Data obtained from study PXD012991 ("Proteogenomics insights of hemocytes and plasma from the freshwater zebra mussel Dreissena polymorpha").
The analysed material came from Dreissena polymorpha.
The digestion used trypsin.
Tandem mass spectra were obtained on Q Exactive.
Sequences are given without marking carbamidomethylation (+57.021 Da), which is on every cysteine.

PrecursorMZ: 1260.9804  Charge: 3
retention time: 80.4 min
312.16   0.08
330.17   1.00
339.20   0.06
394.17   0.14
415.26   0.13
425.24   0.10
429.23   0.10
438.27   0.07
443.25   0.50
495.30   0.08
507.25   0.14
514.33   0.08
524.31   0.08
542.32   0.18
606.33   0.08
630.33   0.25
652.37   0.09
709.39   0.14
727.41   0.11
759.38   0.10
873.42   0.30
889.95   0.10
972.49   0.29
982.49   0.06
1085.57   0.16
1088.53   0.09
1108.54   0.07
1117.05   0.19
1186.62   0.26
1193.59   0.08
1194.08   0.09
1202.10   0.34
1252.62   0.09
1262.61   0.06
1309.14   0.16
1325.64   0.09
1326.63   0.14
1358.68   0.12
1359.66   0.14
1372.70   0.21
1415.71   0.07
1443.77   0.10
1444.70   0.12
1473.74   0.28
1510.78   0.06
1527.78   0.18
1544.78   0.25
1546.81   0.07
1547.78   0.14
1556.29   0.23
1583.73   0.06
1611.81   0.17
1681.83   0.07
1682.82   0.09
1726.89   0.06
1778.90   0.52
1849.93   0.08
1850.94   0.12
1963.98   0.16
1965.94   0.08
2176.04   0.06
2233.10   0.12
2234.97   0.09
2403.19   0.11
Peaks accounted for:
- b3-H2O, 312.16
- b3, 330.17
- internal PAGL, 339.20
- a4, 415.26
- b4-H2O, 425.24
- internal PAGLV, 438.27
- b4, 443.25
- a5, 514.33
- b5-H2O, 524.31
- b5, 542.32
- y6, 630.33
- b6-H2O, 652.37
- b7-H2O, 709.39
- b7, 727.41
- y7, 759.38
- y8, 873.42
- y16++, 889.95
- y9, 972.49
- y18++, 982.49
- y10, 1085.57
- y20++, 1088.53
- y21-NH3++, 1108.54
- y21++, 1117.05
- y11, 1186.62
- y23-NH3++, 1193.59
- y23++, 1202.10
- y25++, 1309.14
- y26++, 1358.68
- y12, 1372.70
- y13, 1473.74
- y30++, 1527.78
- y14, 1544.78
- y31-NH3++, 1547.78
- y31++, 1556.29
- y32-NH3++, 1611.81
- y15, 1681.83
- y16, 1778.90
- y17, 1849.93
- y17 13C, 1850.94
- y18, 1963.98
- y20, 2176.04
- y21, 2233.10
- y23, 2403.19
Putative peptide: SLEIVQGPAGLVVDGLGPDNAPHATWTIVNEGGNQVR
Posterior probability: 99%
Other possibilities: none in contention
Modifications: none
Explained intensity: 80%
Protein match: Uncharacterized protein (DPMN_076841, A0A9D3YMB4)
Species: Dreissena polymorpha
Neutral mass: 3779.919 Da
Order not shown by the fragments: S1-E3, P8-L11, V13-D14, G15-L16, P18-D19, G32-R37